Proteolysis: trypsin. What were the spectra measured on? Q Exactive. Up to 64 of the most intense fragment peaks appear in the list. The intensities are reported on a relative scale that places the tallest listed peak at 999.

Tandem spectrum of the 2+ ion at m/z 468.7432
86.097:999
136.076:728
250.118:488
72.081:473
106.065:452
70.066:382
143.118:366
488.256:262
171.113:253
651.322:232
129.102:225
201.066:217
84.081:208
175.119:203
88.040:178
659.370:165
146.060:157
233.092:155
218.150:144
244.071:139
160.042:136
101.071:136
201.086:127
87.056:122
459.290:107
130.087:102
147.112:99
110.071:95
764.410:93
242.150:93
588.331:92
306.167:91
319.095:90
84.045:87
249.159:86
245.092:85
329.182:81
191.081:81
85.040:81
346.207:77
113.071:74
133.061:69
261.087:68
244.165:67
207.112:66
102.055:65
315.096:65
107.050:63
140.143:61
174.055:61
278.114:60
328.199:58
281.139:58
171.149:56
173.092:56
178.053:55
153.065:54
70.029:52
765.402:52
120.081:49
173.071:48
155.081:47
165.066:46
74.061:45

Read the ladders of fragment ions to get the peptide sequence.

Precursor neutral mass is 935.472 Da (m/z 468.7432, charge state 2+).

y series, reading in from the C-terminus, initial value water plus a proton (19.018):
y1 147.112: +128.094 = K
y2 218.150: +71.038 = A
y3 346.207: +128.057 = Q
y4 459.290: +113.083 = L/I
y5 588.331: +129.041 = E
y6 659.370: +71.039 = A
Taking the last y ion from MH+ leaves 277.11 = possibly N + Y

Reading, N- to C-terminus: [277.11]AELQAK (unresolved stretches are given as masses). Read L as L or I.

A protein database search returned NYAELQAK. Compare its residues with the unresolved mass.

277.11: NY, 277.106 by calculation
The peptide's calculated mass is 935.471 Da.

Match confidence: 99%
Peak identities: 147.112: y_1, 218.150: y_2, 346.207: y_3, 459.290: y_4, 588.331: y_5, 659.370: y_6, 278.114: b_2, 129.102: y_1-H2O, 130.087: y_1-NH3, 328.199: y_3-H2O, 329.182: y_3-NH3, 261.087: b_2-NH3, 87.056: a_1, 250.118: a_2, 84.045: immonium E-H2O, 84.081: immonium K-NH3, 86.097: immonium L/I, 101.071: immonium Q, 102.055: immonium E, 136.076: immonium Y